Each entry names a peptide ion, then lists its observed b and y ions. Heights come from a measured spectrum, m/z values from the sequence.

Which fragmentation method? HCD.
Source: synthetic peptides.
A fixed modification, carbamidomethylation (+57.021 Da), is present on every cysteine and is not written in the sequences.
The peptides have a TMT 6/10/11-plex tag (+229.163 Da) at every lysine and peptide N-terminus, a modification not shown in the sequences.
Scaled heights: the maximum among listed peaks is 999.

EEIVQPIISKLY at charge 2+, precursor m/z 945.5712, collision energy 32
359.213 150 b1
488.255 440 b2
601.339 509 b3
652.423 100 y3
700.408 589 b4
739.455 300 y4
798.492 440 b10^2+
828.466 909 b5
852.539 180 y5
855.034 529 b11^2+
925.519 30 b6
965.623 50 y6
1038.603 150 b7
1062.676 999 y7
1151.687 110 b8
1190.735 290 y8
1238.719 40 b9
1289.803 230 y9
1402.887 110 y10
1531.930 70 y11

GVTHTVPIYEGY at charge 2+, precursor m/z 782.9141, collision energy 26
182.081 20 y1
239.103 30 y2
368.145 20 y3
386.260 20 b2
412.745 160 b6^2+
461.271 100 b7^2+
487.308 30 b3
517.813 200 b8^2+
531.209 90 y4
599.345 110 b9^2+
624.367 90 b4
663.866 220 b10^2+
692.377 120 b11^2+
725.414 280 b5
741.345 589 y6
824.483 999 b6
840.414 20 y7
1034.620 130 b8
1197.683 30 b9